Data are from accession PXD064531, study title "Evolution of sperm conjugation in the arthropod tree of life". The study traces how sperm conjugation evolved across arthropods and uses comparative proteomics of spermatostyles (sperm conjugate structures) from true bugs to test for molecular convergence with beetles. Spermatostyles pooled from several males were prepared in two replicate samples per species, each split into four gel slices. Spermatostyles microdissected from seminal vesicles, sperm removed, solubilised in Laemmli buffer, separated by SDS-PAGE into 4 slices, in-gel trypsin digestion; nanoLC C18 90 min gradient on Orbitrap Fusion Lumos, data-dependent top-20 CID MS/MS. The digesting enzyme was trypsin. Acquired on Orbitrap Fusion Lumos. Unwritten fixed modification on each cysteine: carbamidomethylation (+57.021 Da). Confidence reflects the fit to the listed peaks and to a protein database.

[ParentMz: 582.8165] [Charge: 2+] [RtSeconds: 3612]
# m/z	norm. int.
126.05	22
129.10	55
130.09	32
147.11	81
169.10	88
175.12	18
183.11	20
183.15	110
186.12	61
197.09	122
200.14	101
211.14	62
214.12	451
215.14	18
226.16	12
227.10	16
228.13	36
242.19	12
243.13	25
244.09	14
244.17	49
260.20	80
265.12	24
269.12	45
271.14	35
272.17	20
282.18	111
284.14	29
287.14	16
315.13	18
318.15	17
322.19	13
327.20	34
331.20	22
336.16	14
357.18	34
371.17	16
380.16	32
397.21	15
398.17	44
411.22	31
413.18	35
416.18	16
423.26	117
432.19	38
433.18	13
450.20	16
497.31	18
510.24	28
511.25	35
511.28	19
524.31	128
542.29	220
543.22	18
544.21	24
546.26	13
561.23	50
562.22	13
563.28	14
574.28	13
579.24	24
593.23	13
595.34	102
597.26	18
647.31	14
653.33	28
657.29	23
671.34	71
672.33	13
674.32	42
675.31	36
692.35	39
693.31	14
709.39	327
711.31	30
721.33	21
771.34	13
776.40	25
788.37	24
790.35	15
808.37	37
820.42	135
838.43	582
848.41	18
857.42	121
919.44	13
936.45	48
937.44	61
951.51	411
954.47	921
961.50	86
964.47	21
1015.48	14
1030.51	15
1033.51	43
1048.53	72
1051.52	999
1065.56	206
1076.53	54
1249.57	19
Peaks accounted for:
838.43 y7
214.12 b2
951.51 y8
709.39 y6
1065.56 y9
820.42 y7-H2O
524.31 y4
197.09 b2-NH3
423.26 y3
595.34 y5
147.11 y1
260.20 y2
1048.53 y9-NH3
186.12 a2
129.10 y1-H2O
269.12 NAT-H2O internal
327.20 b3
357.18 NIE internal
130.09 y1-NH3
315.13 ENA internal
318.15 ATY-H2O internal
416.18 ENAT internal
287.14 NAT internal
450.20 NATY internal
336.16 ATY internal
242.19 y2-H2O
Proposed sequence: VNIENATYLK - firm
Modifications: none
Molecular formula: C52H85N13O17
Monoisotopic mass: 1163.6186 Da
Precursor error: -0.2 ppm
Backbone bonds with an ion: 9 of 9
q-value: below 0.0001
Order not shown by the fragments: none
Apparently also in the isolation window: IPPWEPNSPK [z=2] - b2 211.14, y2 244.17, y3 331.20, y5 542.29, y6 671.34, y7 857.42, y8 954.47, y9 1051.52